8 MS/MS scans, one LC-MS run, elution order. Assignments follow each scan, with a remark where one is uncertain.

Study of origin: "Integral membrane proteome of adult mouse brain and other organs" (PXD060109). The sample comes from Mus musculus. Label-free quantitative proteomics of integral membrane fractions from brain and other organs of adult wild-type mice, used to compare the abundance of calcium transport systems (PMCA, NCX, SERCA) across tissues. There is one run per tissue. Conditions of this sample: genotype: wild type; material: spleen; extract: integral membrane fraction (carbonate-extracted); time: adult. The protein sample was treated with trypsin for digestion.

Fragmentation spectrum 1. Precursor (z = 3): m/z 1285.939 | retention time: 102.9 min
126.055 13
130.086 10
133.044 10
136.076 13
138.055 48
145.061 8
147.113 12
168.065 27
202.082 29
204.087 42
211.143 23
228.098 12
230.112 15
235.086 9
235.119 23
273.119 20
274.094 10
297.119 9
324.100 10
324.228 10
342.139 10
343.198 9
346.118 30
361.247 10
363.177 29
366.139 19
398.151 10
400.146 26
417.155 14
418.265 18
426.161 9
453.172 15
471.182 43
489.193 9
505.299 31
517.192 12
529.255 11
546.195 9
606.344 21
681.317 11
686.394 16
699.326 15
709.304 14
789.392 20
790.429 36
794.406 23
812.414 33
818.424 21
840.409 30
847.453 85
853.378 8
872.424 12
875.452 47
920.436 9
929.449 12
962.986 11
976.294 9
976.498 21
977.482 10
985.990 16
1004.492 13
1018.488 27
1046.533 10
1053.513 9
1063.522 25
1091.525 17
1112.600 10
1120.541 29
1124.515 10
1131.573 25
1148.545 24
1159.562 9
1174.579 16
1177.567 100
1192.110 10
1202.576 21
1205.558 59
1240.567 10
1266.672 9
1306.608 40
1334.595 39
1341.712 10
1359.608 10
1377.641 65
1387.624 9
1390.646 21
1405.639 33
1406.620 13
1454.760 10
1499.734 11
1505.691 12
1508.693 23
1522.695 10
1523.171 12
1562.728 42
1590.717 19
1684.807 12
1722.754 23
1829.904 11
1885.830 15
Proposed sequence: SGGASEPLLPHQPS(fo)LETQLYC(cam)GQAEGGSEGPSTSGTLK - likely, 75% / SGGASEPLLPHQPSLET(fo)QLYC(cam)GQAEGGSEGPSTSGTLK - unlikely, 5%
The site of the modification is ambiguous.
Peak assignments (first sequence): 1177.567 -> y13; 847.453 -> y9; 1377.641 -> y15; 471.182 -> b6-H2O; 1562.728 -> y17; 1306.608 -> y14; 790.429 -> y8; 1405.639 -> y27^2; 812.414 -> b9; 505.299 -> y5; 346.118 -> C(cam)GQ internal; 202.082 -> b3; 1120.541 -> y12; 363.177 -> PHQ internal; 1063.522 -> y11; 1722.754 -> y18; 235.119 -> PH internal; 794.406 -> b9-H2O; 211.143 -> PL internal; 976.498 -> y10; 606.344 -> y6; 273.119 -> b4; 418.265 -> y4; 1174.579 -> b12; 686.394 -> PLLPHQ internal; 985.990 -> b19^2; 699.326 -> b8; 230.112 -> TQ internal; 1885.830 -> y19; 417.155 -> C(cam)GQA internal; 136.076 -> Imm-Y; 147.113 -> y1; 1505.691 -> y16; 929.449 -> b18^2; 681.317 -> b8-H2O; 1499.734 -> b15; 133.044 -> Imm-C(cam); 342.139 -> b5-H2O; 1046.533 -> b11; 977.482 -> b19-NH3^2; 324.100 -> YC(cam) internal; 1359.608 -> b26-H2O^2; 130.086 -> y1-NH3; 1522.695 -> y29^2; 361.247 -> y3; 324.228 -> PLL internal; 489.193 -> b6; 920.436 -> b18-H2O^2; 1159.562 -> y13-H2O; 343.198 -> TQL internal; 145.061 -> b2; 853.378 -> y18-NH3^2

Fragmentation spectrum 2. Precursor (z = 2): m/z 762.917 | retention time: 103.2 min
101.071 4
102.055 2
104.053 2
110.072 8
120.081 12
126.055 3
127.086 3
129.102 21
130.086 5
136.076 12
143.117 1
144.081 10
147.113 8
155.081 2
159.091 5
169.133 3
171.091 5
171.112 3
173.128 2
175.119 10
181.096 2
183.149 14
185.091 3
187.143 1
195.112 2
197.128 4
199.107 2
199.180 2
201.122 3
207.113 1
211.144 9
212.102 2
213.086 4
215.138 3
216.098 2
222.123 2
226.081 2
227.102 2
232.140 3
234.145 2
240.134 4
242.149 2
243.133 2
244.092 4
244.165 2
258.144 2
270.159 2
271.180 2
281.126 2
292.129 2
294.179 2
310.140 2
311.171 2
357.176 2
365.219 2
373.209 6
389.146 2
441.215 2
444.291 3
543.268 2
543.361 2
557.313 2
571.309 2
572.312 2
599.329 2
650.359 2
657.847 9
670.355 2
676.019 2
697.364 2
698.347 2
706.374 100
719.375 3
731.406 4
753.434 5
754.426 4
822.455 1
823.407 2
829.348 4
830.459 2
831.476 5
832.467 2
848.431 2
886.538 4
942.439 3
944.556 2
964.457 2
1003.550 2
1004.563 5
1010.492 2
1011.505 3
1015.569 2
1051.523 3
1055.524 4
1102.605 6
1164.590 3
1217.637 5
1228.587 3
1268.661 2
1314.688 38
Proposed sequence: IPPDSET(fo)TLVLVGR - possible, 50% / IPPDSETT(fo)LVLVGR - unlikely, 35%
The site of the modification is ambiguous.
Peak assignments (first sequence): 706.374 -> y13^2; 1314.688 -> y12; 183.149 -> a2; 175.119 -> y1; 211.144 -> b2; 657.847 -> y12^2; 1102.605 -> y10; 1217.637 -> y11; 213.086 -> PD internal; 886.538 -> y8; 197.128 -> TL-H2O internal; 444.291 -> y4; 215.138 -> TL internal; 232.140 -> y2; 185.091 -> PD-CO internal; 543.361 -> y5; 1015.569 -> y9; 697.364 -> y13-H2O^2; 310.140 -> PPD internal; 195.112 -> PP internal; 102.055 -> Imm-E; 964.457 -> b9-H2O; 187.143 -> TL-CO internal

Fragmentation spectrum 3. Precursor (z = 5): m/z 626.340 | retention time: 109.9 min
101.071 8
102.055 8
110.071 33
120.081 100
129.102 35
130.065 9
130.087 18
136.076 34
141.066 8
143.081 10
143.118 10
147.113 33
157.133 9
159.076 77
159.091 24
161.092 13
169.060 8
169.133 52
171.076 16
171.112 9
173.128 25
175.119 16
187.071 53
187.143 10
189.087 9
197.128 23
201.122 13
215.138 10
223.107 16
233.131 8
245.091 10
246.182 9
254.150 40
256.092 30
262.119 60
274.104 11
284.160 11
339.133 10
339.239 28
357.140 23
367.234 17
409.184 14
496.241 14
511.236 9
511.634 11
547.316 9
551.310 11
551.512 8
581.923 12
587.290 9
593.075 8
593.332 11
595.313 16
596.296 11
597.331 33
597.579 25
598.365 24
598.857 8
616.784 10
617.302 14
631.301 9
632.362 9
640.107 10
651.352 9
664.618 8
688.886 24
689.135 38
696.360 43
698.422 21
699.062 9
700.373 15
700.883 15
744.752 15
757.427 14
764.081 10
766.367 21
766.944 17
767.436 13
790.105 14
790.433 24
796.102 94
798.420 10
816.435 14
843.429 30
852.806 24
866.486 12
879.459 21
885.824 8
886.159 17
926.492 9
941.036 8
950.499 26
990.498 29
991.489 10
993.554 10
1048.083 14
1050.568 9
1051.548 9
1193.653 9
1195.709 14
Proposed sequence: DASTPVGLPGHSQSFLHSLPALRPSQVTVK at M+1 - probable, 90%
Peak assignments: 120.081 -> Imm-F; 796.102 -> y22^3; 159.076 -> a2; 187.071 -> b2; 254.150 -> PVG internal; 129.102 -> y1-H2O; 147.113 -> y1; 110.071 -> Imm-H; 256.092 -> b3-H2O; 852.806 -> y24^3; 598.365 -> y11^2; 357.140 -> b4-H2O; 698.422 -> y13^2; 130.087 -> y1-NH3; 766.944 -> y14^2; 886.159 -> y25^3+i; 367.234 -> PVGL internal; 744.752 -> y20^3; 1195.709 -> y11; 1048.083 -> y19^2; 274.104 -> b3; 511.634 -> y14^3; 215.138 -> y4-NH3^2; 699.062 -> y19^3; 246.182 -> y2; 1193.653 -> y22^2; 101.071 -> Imm-Q; 169.060 -> b2-H2O; 885.824 -> y25^3

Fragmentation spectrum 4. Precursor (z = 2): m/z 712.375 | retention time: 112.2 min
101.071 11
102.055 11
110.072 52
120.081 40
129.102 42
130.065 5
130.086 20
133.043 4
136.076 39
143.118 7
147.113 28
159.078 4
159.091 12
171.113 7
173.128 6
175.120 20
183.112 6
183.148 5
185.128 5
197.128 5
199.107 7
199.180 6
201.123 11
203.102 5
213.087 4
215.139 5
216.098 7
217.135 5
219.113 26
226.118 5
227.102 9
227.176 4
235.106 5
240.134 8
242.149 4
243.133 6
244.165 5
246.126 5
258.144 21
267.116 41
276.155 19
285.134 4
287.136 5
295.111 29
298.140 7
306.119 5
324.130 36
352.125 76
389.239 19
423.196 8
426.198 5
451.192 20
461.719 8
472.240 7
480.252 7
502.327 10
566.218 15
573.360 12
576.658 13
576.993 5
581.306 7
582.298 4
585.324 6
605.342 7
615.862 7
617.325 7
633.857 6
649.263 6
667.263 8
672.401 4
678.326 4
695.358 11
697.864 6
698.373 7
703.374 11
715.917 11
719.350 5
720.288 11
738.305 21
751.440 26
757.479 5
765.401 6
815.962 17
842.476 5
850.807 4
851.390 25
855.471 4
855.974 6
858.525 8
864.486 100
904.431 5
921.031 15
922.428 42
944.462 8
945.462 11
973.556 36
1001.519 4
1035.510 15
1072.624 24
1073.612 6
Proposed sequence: (fo)-EGHVDTALALLEK - probable, 90%
Peak assignments: 352.125 -> b3; 110.072 -> Imm-H; 922.428 -> b9; 129.102 -> y1-H2O; 324.130 -> a3; 973.556 -> y9; 147.113 -> y1; 851.390 -> b8; 1072.624 -> y10; 738.305 -> b7; 258.144 -> y2-H2O; 451.192 -> b4; 130.086 -> y1-NH3; 389.239 -> y3; 276.155 -> y2; 566.218 -> b5; 1035.510 -> b10; 573.360 -> y5; 720.288 -> b7-H2O; 703.374 -> precursor-H2O^2; 102.055 -> Imm-E; 502.327 -> y4; 461.719 -> b9^2; 667.263 -> b6; 423.196 -> a4; 858.525 -> y8; 605.342 -> y11^2; 243.133 -> LE internal; 649.263 -> b6-H2O; 633.857 -> y12^2; 199.180 -> LL-CO internal; 215.139 -> LE-CO internal; 757.479 -> y7; 426.198 -> b8^2; 185.128 -> AL internal; 227.176 -> LL internal

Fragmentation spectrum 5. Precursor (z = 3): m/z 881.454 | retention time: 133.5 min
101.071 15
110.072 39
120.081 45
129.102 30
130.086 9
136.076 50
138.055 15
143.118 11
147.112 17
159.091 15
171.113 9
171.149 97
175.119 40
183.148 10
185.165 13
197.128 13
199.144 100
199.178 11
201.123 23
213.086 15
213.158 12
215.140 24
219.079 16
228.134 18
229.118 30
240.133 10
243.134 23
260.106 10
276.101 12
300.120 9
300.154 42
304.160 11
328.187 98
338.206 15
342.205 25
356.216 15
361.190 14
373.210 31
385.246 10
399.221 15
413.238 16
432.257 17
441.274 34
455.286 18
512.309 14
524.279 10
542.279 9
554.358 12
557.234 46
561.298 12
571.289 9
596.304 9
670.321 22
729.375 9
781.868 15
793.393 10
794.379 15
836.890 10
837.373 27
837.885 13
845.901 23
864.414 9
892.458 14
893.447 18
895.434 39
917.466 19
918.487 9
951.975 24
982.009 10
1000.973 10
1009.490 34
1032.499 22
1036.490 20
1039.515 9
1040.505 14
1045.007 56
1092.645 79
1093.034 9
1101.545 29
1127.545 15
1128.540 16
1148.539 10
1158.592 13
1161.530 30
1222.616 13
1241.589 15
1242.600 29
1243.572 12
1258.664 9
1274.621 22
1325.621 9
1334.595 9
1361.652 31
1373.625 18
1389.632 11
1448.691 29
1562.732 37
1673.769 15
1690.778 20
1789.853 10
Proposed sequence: VVELLADIVQNSSLEDS(fo)QIEKER - probable, 85%
Peak assignments: 199.144 -> b2; 328.187 -> b3; 171.149 -> a2; 1045.007 -> y18^2; 300.154 -> LAD internal; 175.119 -> y1; 895.434 -> y15^2; 1562.732 -> y13; 1009.490 -> y17^2; 441.274 -> b4; 1361.652 -> y11; 1161.530 -> y9; 229.118 -> VE internal; 1101.545 -> y19^2; 1448.691 -> y12; 837.373 -> y14-NH3^2; 342.205 -> VEL internal; 215.140 -> EL-CO internal; 951.975 -> y16^2; 201.123 -> SL internal; 845.901 -> y14^2; 243.134 -> EL internal; 1032.499 -> y8; 1274.621 -> y10; 1690.778 -> y14; 1036.490 -> y18-NH3^2; 917.466 -> y7; 228.134 -> VQ internal; 455.286 -> VELL internal; 432.257 -> y3; 413.238 -> LLAD internal; 356.216 -> ELL internal; 781.868 -> y13^2; 101.071 -> Imm-Q; 1673.769 -> y14-NH3; 399.221 -> ADIV internal; 338.206 -> ELL-H2O internal; 185.165 -> IV-CO internal; 1222.616 -> y21^2; 561.298 -> y4; 213.158 -> IV internal; 554.358 -> b5; 304.160 -> y2; 1789.853 -> y15; 836.890 -> y14-H2O^2; 1000.973 -> y17-NH3^2; 1093.034 -> y19-NH3^2

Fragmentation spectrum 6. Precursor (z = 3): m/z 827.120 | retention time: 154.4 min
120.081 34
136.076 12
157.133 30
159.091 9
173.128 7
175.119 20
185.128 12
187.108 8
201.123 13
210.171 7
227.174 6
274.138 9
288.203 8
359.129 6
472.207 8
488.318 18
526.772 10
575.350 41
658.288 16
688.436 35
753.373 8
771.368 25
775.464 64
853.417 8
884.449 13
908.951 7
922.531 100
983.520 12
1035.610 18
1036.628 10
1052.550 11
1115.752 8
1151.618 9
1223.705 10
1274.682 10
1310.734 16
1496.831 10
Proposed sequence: ALDGDWLLVSVSSTLFSLSSLLR - confident, 99%
Peak assignments: 922.531 -> y8; 775.464 -> y7; 575.350 -> y5; 688.436 -> y6; 120.081 -> Imm-F; 157.133 -> a2; 771.368 -> b7; 175.119 -> y1; 488.318 -> y4; 1035.610 -> y9; 658.288 -> b6; 1310.734 -> y12; 884.449 -> b8; 201.123 -> SL internal; 185.128 -> b2; 983.520 -> b9; 1052.550 -> b10-H2O; 1223.705 -> y11; 1496.831 -> y14; 1151.618 -> b11-H2O; 159.091 -> Imm-W; 274.138 -> SVS internal; 187.108 -> VS internal; 472.207 -> b5; 288.203 -> y2; 173.128 -> SL-CO internal; 227.174 -> LL internal

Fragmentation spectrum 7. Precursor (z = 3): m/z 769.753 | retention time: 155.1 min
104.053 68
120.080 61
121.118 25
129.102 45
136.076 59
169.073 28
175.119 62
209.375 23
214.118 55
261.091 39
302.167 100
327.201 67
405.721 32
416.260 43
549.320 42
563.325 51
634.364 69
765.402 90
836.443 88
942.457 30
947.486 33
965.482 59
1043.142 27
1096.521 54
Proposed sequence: VNLVQLTVMVLMEAMAFGAIR at M+1 - confident, 99%
Peak assignments: 765.402 -> y7; 836.443 -> y8; 634.364 -> y6; 104.053 -> Imm-M; 327.201 -> b3; 175.119 -> y1; 120.080 -> Imm-F; 965.482 -> y9; 214.118 -> b2; 1096.521 -> y10; 563.325 -> y5; 416.260 -> y4; 261.091 -> ME internal

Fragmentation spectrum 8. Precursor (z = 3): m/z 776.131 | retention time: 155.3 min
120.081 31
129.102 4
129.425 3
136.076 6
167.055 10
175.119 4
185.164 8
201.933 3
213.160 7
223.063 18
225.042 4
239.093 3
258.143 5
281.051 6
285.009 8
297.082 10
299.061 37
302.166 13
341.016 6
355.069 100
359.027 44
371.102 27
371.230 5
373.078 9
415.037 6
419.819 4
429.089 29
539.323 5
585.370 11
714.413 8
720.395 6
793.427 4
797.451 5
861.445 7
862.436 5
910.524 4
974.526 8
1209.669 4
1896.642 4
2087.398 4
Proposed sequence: ISGLLVSVLVGLSILM(ox)EPILSR at M+1 - probable, 85%
Peak assignments: 585.370 -> y5; 974.526 -> y8; 714.413 -> y6; 861.445 -> y7; 797.451 -> y7-CH4SO; 258.143 -> b3; 371.230 -> b4; 175.119 -> y1